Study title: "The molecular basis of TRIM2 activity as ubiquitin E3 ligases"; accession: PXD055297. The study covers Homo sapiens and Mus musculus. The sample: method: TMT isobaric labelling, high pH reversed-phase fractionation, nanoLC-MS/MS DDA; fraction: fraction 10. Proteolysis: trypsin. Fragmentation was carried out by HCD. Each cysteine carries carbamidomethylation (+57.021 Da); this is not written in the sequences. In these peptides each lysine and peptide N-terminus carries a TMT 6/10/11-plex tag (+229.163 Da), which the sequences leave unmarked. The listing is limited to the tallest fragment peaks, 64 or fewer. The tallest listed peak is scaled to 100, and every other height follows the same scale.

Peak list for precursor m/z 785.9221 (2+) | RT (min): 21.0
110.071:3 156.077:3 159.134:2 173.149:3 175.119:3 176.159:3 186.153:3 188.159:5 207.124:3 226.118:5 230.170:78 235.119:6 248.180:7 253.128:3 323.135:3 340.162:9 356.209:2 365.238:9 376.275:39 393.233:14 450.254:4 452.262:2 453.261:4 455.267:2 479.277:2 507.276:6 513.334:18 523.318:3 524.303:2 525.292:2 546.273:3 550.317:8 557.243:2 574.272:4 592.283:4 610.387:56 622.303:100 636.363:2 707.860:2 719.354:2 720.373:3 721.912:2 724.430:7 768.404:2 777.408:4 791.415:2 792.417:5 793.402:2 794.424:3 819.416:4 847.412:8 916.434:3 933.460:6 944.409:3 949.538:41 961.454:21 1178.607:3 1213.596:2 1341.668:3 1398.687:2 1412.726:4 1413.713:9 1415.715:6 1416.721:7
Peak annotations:
376.28  y1
513.33  y2
610.39  y3
724.43  y4
949.54  y6
1178.61  y9
393.23  b1
450.25  b2
507.28  b3
622.30  b4
719.35  b5
847.41  b6
961.45  b7
365.24  a1
479.28  a3
819.42  a6
933.46  a7
777.41  p-NH3²⁺
207.12  int. PH-CO
226.12  int. PQ
235.12  int. PH
340.16  int. PQN
574.27  int. PQNPH
110.07  imm(H)
230.17  tag ion
Peptide matches: {"YGGDPQNPHK": "99%"}
Modifications: only the fixed ones
Monoisotopic mass: 1569.8305 Da
Matched intensity: 78%
Precursor neutral mass: 1569.830 Da
Stretches of unproven order: none